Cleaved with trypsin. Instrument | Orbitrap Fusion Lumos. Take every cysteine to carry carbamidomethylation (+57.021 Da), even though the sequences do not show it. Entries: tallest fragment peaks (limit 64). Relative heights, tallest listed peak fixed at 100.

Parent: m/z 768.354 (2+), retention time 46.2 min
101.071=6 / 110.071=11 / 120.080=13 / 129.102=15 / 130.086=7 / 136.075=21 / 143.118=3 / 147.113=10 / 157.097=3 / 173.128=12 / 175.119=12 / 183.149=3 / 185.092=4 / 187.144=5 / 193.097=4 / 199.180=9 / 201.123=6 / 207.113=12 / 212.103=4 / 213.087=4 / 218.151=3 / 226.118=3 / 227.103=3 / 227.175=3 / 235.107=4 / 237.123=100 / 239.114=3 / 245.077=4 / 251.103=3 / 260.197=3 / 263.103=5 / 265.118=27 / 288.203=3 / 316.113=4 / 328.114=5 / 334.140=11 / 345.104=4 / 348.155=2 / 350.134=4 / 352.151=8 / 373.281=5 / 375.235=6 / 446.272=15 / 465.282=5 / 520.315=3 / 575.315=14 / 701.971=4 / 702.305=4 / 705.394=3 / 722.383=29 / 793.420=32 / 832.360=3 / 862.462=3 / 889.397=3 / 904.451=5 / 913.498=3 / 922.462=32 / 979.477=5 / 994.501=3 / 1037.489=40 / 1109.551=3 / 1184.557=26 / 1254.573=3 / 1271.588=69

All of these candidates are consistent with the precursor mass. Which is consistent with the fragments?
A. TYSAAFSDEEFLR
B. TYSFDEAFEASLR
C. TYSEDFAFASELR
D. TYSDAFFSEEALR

Which one? B, TYSFDEAFEASLR. The matched b and y ions number 6 for A, 13 for B, 9 for C and 7 for D.

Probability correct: 99%
Peak identities: a2 = 237.123 | y11 = 1271.588 | y9 = 1037.489 | y8 = 922.462 | y7 = 793.420 | y6 = 722.383 | b2 = 265.118 | y10 = 1184.557 | Imm-Y = 136.075 | y4 = 446.272 | y5 = 575.315 | Imm-F = 120.080 | SL-CO internal = 173.128 | SF-CO internal = 207.113 | y1 = 175.119 | b3-H2O = 334.140 | b3 = 352.151 | SL internal = 201.123 | y3 = 375.235 | FD internal = 263.103 | y8-H2O = 904.451 | DE internal = 245.077 | SF internal = 235.107 | SFD internal = 350.134 | DEA internal = 316.113 | YS internal = 251.103 | y2 = 288.203 | y11-NH3 = 1254.573 | EAF internal = 348.155